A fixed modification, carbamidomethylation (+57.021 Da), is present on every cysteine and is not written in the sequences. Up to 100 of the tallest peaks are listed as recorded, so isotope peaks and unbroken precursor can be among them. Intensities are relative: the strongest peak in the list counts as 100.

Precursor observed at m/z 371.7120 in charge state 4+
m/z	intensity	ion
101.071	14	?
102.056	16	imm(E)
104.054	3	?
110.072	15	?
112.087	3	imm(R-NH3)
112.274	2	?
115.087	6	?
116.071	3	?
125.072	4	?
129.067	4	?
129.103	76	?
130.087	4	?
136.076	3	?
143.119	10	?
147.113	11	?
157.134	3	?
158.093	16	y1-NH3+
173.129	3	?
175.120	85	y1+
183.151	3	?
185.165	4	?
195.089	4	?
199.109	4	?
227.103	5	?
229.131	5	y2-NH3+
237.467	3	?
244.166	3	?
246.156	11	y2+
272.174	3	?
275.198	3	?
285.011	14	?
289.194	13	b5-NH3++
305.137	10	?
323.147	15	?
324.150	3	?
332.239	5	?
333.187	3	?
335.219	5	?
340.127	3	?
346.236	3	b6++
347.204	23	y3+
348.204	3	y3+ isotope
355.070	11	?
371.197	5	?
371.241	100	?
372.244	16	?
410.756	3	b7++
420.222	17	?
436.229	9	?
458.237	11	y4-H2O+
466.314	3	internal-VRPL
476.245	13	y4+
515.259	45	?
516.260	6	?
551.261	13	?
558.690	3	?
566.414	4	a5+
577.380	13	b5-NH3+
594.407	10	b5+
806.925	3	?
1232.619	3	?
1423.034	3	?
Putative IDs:
* KVRPLPESTETAR (confidence 0.99)
Modifications: none; Monoisotopic mass: 1482.8154 Da; Mass error: +2.3 ppm; Backbone bonds with an ion: 7 of 12; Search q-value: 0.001; Protein: MICOS complex subunit mic19 (NCU02013, Q7SFL9); Protein positions: 110-122; Species: Neurospora crassa; Precursor neutral mass: 1482.819 Da; Order not fixed by the main ion series: K1-L5, S8-T9

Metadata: The sample analysed here came from Neurospora crassa. Protease for the digest: trypsin. For these measurements the instrument was Q Exactive.